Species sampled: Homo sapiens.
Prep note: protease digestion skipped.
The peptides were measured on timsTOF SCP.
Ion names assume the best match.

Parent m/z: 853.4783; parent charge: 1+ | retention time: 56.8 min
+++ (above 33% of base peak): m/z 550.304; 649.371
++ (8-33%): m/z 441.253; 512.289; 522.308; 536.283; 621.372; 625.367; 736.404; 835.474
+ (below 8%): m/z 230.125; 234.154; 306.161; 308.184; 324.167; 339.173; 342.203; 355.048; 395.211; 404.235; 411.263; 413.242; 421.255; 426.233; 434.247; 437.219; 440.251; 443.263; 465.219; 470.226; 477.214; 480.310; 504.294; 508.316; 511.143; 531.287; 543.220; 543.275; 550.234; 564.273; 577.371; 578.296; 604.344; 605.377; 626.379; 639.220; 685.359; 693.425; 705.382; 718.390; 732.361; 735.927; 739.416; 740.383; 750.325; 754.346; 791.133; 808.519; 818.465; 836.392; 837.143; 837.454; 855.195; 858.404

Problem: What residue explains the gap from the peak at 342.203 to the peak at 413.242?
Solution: The step is 71.039; alanine (A) has residue mass 71.037 and matches it.

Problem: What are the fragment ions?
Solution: 441.253 -> y4 | 512.289 -> y5 +A | 625.367 -> y6 +L | 740.383 -> y7 +D | 342.203 -> b3 +IDL | 413.242 -> b4 +A | 550.304 -> b5 +H | 649.371 -> b6 +V | 736.404 -> b7 +S | 718.390 -> b7-H2O | 522.308 -> a5 | 621.372 -> a6 | 835.474 -> p-H2O | 306.161 -> internal HVS-H2O | 324.167 -> internal HVS | 395.211 -> internal AHVS | 421.255 -> internal LAHV | 437.219 -> internal DLAH | 626.379 -> y6 isotope

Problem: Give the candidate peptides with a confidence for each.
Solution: IDLAHVSV - very high, 99%

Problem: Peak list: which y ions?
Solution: y4, y5, y6 and y7.

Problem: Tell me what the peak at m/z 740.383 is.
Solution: The annotation at m/z 740.383 is y7, which stands for the last 7 residues (DLAHVSV), charge 1+.

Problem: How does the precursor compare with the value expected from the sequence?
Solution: From the calculated m/z, 853.4778, an error of +0.6 ppm follows.